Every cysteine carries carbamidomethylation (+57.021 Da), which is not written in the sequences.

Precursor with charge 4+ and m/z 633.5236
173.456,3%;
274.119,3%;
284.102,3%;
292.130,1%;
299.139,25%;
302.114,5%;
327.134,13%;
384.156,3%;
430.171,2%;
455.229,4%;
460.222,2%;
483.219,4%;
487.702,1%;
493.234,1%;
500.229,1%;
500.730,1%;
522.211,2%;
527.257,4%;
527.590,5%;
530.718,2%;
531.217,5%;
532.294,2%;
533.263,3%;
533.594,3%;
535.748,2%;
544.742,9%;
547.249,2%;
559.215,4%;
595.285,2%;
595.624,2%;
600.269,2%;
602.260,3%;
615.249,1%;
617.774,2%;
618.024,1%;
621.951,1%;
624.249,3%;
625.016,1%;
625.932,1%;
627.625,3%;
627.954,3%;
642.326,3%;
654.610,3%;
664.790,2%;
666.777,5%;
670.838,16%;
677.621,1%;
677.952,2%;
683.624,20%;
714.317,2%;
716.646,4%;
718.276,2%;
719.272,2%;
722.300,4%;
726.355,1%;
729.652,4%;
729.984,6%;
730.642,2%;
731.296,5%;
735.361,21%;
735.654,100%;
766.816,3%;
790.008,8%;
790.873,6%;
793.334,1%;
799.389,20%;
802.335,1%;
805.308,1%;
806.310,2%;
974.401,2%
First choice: YYGVSSRDAAEEDERM[Oxidation]YGSSSR
Reliability: 99%
Mods: oxidation on M16 | Formula: C103H155N31O42S | Calculated mass: 2530.0667 Da | Mass error: -0.5 ppm | Cleavages seen: 13 of 21 | Taxon: Mus musculus | Order not fixed by the main ion series: S6-D8, E14-M16, G18-R22
Fragment ions: 299.139 [a2] | 327.134 [b2] | 384.156 [b3] | 455.229 [a4] | 483.219 [b4] | 493.234 [y5] | 500.229 [b9++] | 500.730 [b9++ iso1] | 535.748 [b10++] | 544.742 [y9++] | 600.269 [b11++] | 602.260 [y10++] | 625.932 [b16+++] | 654.610 [y17+++] | 664.790 [b12++] | 666.777 [y11++] | 683.624 [y18+++] | 716.646 [y19+++] | 722.300 [b13++] | 731.296 [y12++] | 735.654 [y20+++] | 766.816 [y13++] | 790.008 [y21+++] | 793.334 [y14-H2O++] | 802.335 [y14++]

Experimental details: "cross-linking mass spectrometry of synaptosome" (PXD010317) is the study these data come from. Species sampled: Mus musculus. Experimental condition: run type: fraction series; strain: C57BL/6; material: hippocampus; extract: synaptosome fraction; treatment: DSSO cross-linking; fraction: SCX fraction 19. Enzyme: trypsin. Spectra were recorded on LTQ Orbitrap Elite using CID fragmentation.